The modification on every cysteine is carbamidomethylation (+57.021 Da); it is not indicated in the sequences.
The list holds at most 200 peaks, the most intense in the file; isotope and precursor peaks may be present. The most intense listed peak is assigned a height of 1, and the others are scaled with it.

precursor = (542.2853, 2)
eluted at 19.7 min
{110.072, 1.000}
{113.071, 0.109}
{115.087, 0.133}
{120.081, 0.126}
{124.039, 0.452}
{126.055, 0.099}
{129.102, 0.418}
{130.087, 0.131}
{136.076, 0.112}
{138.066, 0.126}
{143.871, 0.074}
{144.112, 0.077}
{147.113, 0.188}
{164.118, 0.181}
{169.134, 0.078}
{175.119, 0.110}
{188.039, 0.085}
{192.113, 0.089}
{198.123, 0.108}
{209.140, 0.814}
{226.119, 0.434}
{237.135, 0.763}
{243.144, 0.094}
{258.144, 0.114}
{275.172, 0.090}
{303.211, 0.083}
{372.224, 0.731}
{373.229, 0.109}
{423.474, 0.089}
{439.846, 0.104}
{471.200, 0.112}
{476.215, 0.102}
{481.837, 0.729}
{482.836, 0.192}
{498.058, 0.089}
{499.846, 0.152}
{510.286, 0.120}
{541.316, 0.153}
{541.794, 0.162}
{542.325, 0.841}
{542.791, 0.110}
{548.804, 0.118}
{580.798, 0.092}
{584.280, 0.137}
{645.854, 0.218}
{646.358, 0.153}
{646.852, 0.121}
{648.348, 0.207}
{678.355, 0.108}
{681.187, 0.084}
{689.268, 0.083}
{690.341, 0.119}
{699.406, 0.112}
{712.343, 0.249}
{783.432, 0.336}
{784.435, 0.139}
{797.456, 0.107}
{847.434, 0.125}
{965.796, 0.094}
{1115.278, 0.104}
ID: HVSM(ox)LQPQK
Chance of being right: 0.99
Chemical formula: C46H78N14O14S
Theoretical neutral mass: 1082.5543 Da
Error: +1.6 ppm
Intensity explained: 51%
Cleavages seen: 6 of 8
Protein match: Ubiquitin carboxyl-terminal hydrolase 4 (USP4, Q13107)
Location: 762-770
Precursor neutral mass: 1082.556 Da
Annotated peaks:
- 110.072: Imm-H
- 129.102: y1-H2O
- 130.087: y1-NH3
- 147.113: y1
- 198.123: QP-CO internal
- 209.140: a2
- 226.119: QP internal
- 237.135: b2
- 258.144: y2-NH3
- 275.172: y2
- 372.224: y3
- 373.229: y3 13C
- 471.200: b4
- 476.215: SM(ox)LQ internal
- 510.286: prec-CH4SO++
- 584.280: b5
- 648.348: b6-CH4SO
- 712.343: b6
- 783.432: y7-CH4SO
- 784.435: y7-CH4SO 13C
- 847.434: y7

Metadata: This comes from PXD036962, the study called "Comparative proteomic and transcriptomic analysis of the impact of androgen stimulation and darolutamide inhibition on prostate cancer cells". Derived from Homo sapiens. Sample conditions: strain: VCaP; material: prostate cancer cell line. The protease used was trypsin. The instrument was Q Exactive Plus, and the fragmentation method was HCD.